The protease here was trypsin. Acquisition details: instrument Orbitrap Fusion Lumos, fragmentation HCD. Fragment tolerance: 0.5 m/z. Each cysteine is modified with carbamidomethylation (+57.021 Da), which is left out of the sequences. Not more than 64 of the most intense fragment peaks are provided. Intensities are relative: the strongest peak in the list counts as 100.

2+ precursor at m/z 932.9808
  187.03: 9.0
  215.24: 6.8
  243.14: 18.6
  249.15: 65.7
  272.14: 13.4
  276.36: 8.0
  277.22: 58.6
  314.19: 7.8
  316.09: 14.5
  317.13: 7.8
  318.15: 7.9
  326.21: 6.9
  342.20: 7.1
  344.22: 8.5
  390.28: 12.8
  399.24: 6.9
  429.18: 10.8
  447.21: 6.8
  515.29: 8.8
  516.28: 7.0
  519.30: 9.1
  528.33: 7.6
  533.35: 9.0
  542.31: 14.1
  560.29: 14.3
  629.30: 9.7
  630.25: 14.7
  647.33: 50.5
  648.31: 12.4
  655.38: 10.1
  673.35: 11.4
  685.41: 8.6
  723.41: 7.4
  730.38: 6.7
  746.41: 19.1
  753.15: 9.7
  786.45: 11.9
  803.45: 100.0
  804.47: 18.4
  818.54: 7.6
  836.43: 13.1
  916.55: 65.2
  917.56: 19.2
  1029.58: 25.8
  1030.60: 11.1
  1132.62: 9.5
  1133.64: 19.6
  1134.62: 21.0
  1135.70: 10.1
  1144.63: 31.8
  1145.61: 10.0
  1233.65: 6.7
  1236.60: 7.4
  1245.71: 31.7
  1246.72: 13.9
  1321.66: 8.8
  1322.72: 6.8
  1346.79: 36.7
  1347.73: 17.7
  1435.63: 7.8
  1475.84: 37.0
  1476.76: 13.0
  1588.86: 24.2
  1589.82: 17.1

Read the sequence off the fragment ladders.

The precursor is at m/z 932.9808, its charge is 2+, and its neutral mass is 1863.947 Da.

y-ion series, C-terminus onward, starting at 19.018 (water plus a proton):
y2 276.36: +257.34 = tentatively A + W, or C(+57.02) + P, or E + K/Q, or R + T, order unknown
y4 533.35: +256.99 = tentatively A + W, or C(+57.02) + P, or E + K/Q, or R + T, order unknown
y5 647.33: +113.98 = N
y6 746.41: +99.08 = V
y7 803.45: +57.04 = G
y8 916.55: +113.10 = L/I
y9 1029.58: +113.03 = L/I
y10 1144.63: +115.05 = D
y11 1245.71: +101.08 = T
y12 1346.79: +101.08 = T
y13 1475.84: +129.05 = E
y14 1588.86: +113.02 = L/I
Last y ion to MH+: 276.09 = tentatively E + F, or E + M(+15.99), or L/I + Y, order unknown

Stepping through the b ions from the N-terminus, beginning from a proton (1.007):
b2 277.22: +276.21 = tentatively E + F, or E + M(+15.99), or L/I + Y, order unknown
b3 390.28: +113.06 = L/I
b4 519.30: +129.02 = E
b? 836.43: +317.13 = tentatively M + W, order unknown

So far the sequence reads [276.21 Da]LETTDLLGVN[256.99 Da][257.34 Da], with masses in place of the unread parts. Any L could be I.

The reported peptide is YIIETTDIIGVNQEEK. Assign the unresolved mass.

YI weighs 276.147, for the gap of 276.21.
QE weighs 257.101, for the gap of 256.99.
EK weighs 257.138, for the gap of 257.34.
Calculated mass 1863.947 Da; observed 1863.947 Da.

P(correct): 99%
Peak identities: [(249.15, "a2"), (276.36, "y2"), (277.22, "b2"), (390.28, "b3"), (515.29, "y4-H2O or y9++"), (519.30, "b4"), (533.35, "y4"), (629.30, "y5-H2O"), (630.25, "y5-NH3"), (647.33, "y5"), (648.31, "y5 isotope"), (746.41, "y6"), (786.45, "y7-NH3"), (803.45, "y7"), (804.47, "y7 isotope"), (818.54, "b7-H2O"), (836.43, "b7"), (916.55, "y8"), (917.56, "y8 isotope"), (1029.58, "y9"), (1030.60, "y9 isotope"), (1144.63, "y10"), (1145.61, "y10 isotope"), (1245.71, "y11"), (1246.72, "y11 isotope"), (1346.79, "y12"), (1347.73, "y12 isotope"), (1475.84, "y13"), (1476.76, "y13 isotope"), (1588.86, "y14")]